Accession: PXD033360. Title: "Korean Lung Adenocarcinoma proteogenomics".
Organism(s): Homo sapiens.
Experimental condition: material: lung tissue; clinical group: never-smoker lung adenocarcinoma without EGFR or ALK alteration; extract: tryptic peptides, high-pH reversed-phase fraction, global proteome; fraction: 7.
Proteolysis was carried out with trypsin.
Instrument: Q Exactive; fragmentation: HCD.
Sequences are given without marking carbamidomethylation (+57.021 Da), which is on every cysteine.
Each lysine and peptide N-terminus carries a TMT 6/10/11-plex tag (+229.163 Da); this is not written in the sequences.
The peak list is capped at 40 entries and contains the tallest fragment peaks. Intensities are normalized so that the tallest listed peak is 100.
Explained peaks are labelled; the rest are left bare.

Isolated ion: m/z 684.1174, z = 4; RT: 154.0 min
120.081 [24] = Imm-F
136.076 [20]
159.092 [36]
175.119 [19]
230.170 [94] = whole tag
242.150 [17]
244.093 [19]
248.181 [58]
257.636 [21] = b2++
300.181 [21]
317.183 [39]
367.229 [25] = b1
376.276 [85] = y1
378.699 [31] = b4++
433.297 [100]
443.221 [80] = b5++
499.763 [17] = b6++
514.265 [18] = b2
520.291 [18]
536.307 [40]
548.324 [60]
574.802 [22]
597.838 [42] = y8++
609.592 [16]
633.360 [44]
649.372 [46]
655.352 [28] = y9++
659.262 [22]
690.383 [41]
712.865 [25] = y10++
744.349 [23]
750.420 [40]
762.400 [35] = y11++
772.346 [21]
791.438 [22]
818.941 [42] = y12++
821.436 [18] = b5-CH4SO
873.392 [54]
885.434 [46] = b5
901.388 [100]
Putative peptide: HM[Oxidation]IEEIVLVDDASERDFLK
Reliability: 0.99
Modifications: oxidation on M2
Explained intensity: 41%
Bonds covered: 11 of 18
Source protein: Polypeptide N-acetylgalactosaminyltransferase 1 (GALNT1, Q10472)
Location: 146-164
Organism: Homo sapiens
Observed mass: 2732.440 Da
Order taken from the database: I3-E4, A12-L18